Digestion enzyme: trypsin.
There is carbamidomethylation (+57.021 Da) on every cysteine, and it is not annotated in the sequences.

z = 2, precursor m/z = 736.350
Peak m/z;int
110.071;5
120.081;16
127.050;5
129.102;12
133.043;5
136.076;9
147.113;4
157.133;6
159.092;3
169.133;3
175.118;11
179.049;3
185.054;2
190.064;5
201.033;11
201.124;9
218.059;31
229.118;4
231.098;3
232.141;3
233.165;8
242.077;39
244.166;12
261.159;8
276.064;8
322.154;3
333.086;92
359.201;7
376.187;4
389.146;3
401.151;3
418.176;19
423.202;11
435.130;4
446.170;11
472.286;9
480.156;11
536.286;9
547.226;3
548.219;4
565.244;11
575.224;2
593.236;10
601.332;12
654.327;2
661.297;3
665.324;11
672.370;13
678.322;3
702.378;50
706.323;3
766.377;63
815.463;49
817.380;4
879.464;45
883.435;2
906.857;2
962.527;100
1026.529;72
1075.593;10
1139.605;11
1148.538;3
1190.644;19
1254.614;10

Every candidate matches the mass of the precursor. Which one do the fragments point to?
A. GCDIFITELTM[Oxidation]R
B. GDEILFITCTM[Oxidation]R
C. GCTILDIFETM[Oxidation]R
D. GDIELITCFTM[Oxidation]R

GCDIFITELTM[Oxidation]R, labeled A. Tally of matched b and y ions: 14 for A, 3 for B, 4 for C and 3 for D.

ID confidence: 99%
Fragment annotation: 120.08 = Imm-F, 133.04 = Imm-C(cam), 175.12 = y1, 190.06 = a2, 201.12 = internal DI-CO, 218.06 = b2, 229.12 = internal DI, 231.10 = internal TE, 233.17 = internal IF-CO, 261.16 = internal IF, 276.06 = internal CD, 322.15 = y2, 333.09 = b3, 359.20 = y3-CH4SO, 376.19 = internal DIF, 389.15 = internal CDI, 418.18 = a4, 423.20 = y3, 446.17 = b4, 472.29 = y4-CH4SO, 536.29 = y4, 565.24 = a5, 575.22 = b5-H2O, 593.24 = b5, 601.33 = y5-CH4SO, 665.32 = y5, 702.38 = y6-CH4SO, 706.32 = b6, 766.38 = y6, 815.46 = y7-CH4SO, 879.46 = y7, 962.53 = y8-CH4SO, 1026.53 = y8, 1139.61 = y9, 1190.64 = y10-CH4SO